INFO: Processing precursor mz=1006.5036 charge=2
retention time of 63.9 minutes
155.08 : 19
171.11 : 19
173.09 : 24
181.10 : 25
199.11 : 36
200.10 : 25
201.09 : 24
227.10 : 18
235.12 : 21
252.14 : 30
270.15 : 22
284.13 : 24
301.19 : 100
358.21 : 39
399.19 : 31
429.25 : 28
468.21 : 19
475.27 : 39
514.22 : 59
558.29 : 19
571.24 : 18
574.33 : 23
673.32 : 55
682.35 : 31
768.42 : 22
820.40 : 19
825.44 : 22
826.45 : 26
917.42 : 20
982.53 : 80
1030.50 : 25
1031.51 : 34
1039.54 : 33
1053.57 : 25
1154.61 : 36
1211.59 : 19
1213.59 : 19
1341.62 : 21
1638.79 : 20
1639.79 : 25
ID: [+57.0215]-STPTAEDVTAPLVDEGAPGK [less likely]; else STPTAED[+57.0215]VTAPLVDEGAPGK [less likely]; else STPTAE[+57.0215]DVTAPLVDEGAPGK [less likely]
Measured neutral mass: 2010.993 Da
Peak annotations (first sequence):
- 301.19: y(3)
- 429.25: y(5)
- 558.29: y(6)
- 673.32: y(7)
- 982.53: y(10)
- 1053.57: y(11)
- 1154.61: y(12)
- 252.14: internal PTA-H2O
- 270.15: internal PTA
- 399.19: internal PTAE
- 514.22: internal PTAED

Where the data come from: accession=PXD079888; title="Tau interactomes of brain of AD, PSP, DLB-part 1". The sample is from Homo sapiens. Sample details: material: postmortem brain; clinical group: progressive supranuclear palsy; treatment: pull-down with T18 anti-misfolded tau antibody. The proteins had been digested by trypsin. Fragment spectra were generated by HCD and measured on Q Exactive.